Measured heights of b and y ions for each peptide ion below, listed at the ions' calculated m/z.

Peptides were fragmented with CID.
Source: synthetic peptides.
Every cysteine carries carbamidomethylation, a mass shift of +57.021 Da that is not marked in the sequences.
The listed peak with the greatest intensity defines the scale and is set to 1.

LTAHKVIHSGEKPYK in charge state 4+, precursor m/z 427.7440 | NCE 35
808.420 : 0.03 y7
721.388 : 0.01 y6
711.896 : 0.02 y12 2+
651.370 : 0.02 b12 2+
643.367 : 0.06 y11 2+
587.322 : 0.03 b11 2+
579.319 : 0.08 y10 2+
551.330 : 0.01 b5
532.295 : 1.00 y14 3+
529.785 : 0.21 y9 2+
521.288 : 0.10 b14 3+
498.612 : 0.64 y13 3+
494.290 : 0.01 b9 2+
474.933 : 0.17 y12 3+
473.243 : 0.05 y8 2+
450.774 : 0.03 b8 2+
407.229 : 0.08 y3
404.714 : 0.07 y7 2+
391.884 : 0.01 b11 3+
386.549 : 0.03 y10 3+
382.245 : 0.02 b7 2+
353.526 : 0.01 y9 3+
325.703 : 0.02 b6 2+
315.831 : 0.01 y8 3+
310.176 : 0.02 y2
268.166 : 0.01 y4 2+
215.139 : 0.07 b2
204.118 : 0.02 y3 2+

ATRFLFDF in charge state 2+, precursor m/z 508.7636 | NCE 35
851.441 : 0.98 b7
844.435 : 0.09 y6
736.414 : 1.00 b6
688.334 : 0.10 y5
589.346 : 0.76 b5
541.266 : 0.03 y4
476.262 : 0.09 b4
473.245 : 0.10 y7 2+
428.182 : 0.43 y3
426.224 : 0.59 b7 2+
368.711 : 0.03 b6 2+
329.193 : 0.10 b3
281.113 : 0.49 y2
238.634 : 0.01 b4 2+
173.092 : 0.01 b2
166.086 : 0.25 y1

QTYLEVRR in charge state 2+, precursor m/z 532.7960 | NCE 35
890.473 : 0.80 b7
835.478 : 0.20 y6
506.261 : 0.40 b4
468.767 : 0.20 y7 2+
430.288 : 1.00 y3
418.243 : 0.40 y6 2+
175.119 : 0.60 y1

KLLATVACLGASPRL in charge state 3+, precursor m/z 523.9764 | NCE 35
970.575 : 0.05 b9
873.461 : 0.02 y8
857.491 : 0.21 b8
721.413 : 0.10 y14 2+
719.914 : 0.34 b14 2+
713.430 : 0.12 y7
697.461 : 0.08 b7
664.871 : 0.01 y13 2+
626.424 : 0.07 b6
608.329 : 0.03 y12 2+
600.346 : 1.00 y6
593.337 : 0.27 b12 2+
572.811 : 0.04 y11 2+
549.821 : 0.16 b11 2+
543.325 : 0.33 y5
527.355 : 0.03 b5
514.302 : 0.28 b10 2+
485.791 : 0.65 b9 2+
472.288 : 0.60 y4
437.234 : 0.12 y8 2+
429.249 : 0.19 b8 2+
426.307 : 0.10 b4
385.256 : 0.23 y3
357.219 : 0.11 y7 2+
355.270 : 0.03 b3
349.234 : 0.04 b7 2+
300.677 : 0.04 y6 2+
272.166 : 0.01 y5 2+

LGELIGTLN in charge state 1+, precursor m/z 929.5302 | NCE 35
816.446 : 0.19 y8
797.477 : 1.00 b8
759.425 : 0.03 y7
684.393 : 0.43 b7
630.382 : 0.09 y6
583.345 : 0.14 b6
526.324 : 0.24 b5
517.298 : 0.21 y5
413.239 : 0.12 b4
404.214 : 0.05 y4
300.155 : 0.03 b3

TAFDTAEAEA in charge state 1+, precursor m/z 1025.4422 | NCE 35
936.395 : 1.00 b9
853.357 : 0.08 y8
807.352 : 0.37 b8
736.315 : 0.18 b7
706.289 : 0.03 y7
607.272 : 0.08 b6
591.262 : 0.03 y6
536.235 : 0.03 b5
490.214 : 0.03 y5

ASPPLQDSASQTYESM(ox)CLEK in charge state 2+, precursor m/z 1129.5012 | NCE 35
1664.678 : 0.02 y14
1549.651 : 0.02 y13
1475.665 : 0.01 b14
1391.582 : 0.04 y11
1304.550 : 0.01 y10
1176.491 : 0.03 y9
1093.983 : 0.01 y19 2+
1082.511 : 0.02 b11
1075.443 : 0.03 y8
1050.467 : 1.00 y18 2+
912.380 : 0.03 y7
867.421 : 0.02 b9
783.338 : 0.03 y6

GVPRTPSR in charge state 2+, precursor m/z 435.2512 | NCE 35
713.405 : 0.29 y6
695.383 : 0.43 b7
608.352 : 0.02 b6
511.299 : 0.11 b5
460.251 : 0.37 y4
410.251 : 0.17 b4
406.741 : 0.11 y7 2+
359.204 : 0.29 y3
357.206 : 1.00 y6 2+
348.195 : 0.12 b7 2+
308.680 : 0.03 y5 2+
304.679 : 0.02 b6 2+
262.151 : 0.03 y2
254.150 : 0.11 b3
230.629 : 0.05 y4 2+
175.119 : 0.58 y1
157.097 : 0.18 b2

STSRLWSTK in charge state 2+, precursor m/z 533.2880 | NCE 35
978.537 : 0.01 y8
919.463 : 0.71 b8
877.489 : 0.22 y7
818.416 : 0.62 b7
790.457 : 0.09 y6
731.383 : 1.00 b6
634.356 : 0.10 y5
545.304 : 0.18 b5
521.272 : 0.26 y4
489.772 : 0.12 y8 2+
460.235 : 0.04 b8 2+
439.248 : 0.22 y7 2+
432.220 : 0.23 b4
395.732 : 0.04 y6 2+
335.193 : 0.42 y3
317.682 : 0.06 y5 2+
276.119 : 0.09 b3
248.160 : 0.22 y2
189.087 : 0.04 b2

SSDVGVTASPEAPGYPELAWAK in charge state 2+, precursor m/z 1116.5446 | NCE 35
1843.922 : 0.01 y18
1828.860 : 0.05 b19
1687.833 : 0.20 y16
1644.739 : 0.02 b17
1586.785 : 0.09 y15
1515.748 : 0.39 y14
1428.716 : 1.00 y13
1418.643 : 0.15 b15
1331.663 : 0.04 y12
1255.580 : 0.02 b14
1202.620 : 0.15 y11
1198.559 : 0.01 b13
1131.583 : 0.68 y10
1101.506 : 0.23 b12
1034.531 : 0.06 y9
1030.469 : 0.14 b11
1029.513 : 0.04 y20 2+
977.509 : 0.04 y8
971.999 : 0.04 y19 2+
922.465 : 0.04 y18 2+
901.426 : 0.05 b10
893.954 : 0.04 y17 2+
844.420 : 0.04 y16 2+
814.446 : 0.39 y7
804.373 : 0.23 b9
793.896 : 0.02 y15 2+
717.341 : 0.10 b8
714.862 : 0.04 y13 2+
666.335 : 0.02 y12 2+
646.304 : 0.05 b7
588.350 : 0.03 y5
545.257 : 0.08 b6
475.266 : 0.04 y4
446.188 : 0.03 b5
404.229 : 0.05 y3